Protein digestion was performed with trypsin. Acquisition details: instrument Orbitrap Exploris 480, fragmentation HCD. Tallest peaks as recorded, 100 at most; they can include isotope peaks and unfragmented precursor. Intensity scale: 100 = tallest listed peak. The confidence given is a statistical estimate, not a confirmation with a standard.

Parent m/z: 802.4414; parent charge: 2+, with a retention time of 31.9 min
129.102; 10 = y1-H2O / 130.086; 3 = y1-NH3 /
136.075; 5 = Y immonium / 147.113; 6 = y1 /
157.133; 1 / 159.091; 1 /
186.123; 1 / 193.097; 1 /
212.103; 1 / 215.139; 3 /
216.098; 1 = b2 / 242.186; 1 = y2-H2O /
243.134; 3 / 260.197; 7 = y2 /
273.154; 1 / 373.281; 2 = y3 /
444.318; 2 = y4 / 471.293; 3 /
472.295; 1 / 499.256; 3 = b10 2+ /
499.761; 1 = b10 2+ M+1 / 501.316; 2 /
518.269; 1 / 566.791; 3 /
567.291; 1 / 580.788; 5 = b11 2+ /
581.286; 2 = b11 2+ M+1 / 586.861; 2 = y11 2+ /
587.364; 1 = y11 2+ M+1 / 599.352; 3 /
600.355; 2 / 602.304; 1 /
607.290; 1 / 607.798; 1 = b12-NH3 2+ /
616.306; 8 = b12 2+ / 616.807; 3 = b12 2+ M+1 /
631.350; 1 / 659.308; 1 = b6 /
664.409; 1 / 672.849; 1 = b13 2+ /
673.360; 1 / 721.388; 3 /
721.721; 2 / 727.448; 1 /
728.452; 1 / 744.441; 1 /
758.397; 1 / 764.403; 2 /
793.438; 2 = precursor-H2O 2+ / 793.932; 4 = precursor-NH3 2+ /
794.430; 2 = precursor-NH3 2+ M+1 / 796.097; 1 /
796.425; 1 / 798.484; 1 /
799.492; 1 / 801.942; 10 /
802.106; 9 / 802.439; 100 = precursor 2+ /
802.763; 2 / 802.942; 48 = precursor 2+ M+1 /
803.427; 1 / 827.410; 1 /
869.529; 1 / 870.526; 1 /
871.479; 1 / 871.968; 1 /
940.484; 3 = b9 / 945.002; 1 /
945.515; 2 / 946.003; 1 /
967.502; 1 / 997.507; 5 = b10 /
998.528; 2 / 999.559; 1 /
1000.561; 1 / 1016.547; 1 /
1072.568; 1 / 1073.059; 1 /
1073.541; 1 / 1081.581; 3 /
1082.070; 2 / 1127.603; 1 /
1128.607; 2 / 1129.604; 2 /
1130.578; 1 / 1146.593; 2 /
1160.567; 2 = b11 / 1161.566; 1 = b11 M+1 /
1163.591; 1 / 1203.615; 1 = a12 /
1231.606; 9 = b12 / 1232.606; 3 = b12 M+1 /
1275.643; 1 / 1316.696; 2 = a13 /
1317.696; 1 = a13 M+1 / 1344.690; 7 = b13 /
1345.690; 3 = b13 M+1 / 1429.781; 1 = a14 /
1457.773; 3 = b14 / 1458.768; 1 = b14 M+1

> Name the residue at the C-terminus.
Lysine, symbol K.

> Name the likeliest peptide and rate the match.
#1 NTTDRAPALGYAILK (0.99)

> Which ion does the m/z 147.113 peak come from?
m/z: 147.113 | Ion: y1 | Description: the last residue (K), charge 1+

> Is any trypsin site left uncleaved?
n = 1; after R5.

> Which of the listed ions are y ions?
y1, y2, y3, y4 and y11.

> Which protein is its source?
Uncharacterized protein (Amuc_1656, B2UM31), residues 153 to 167.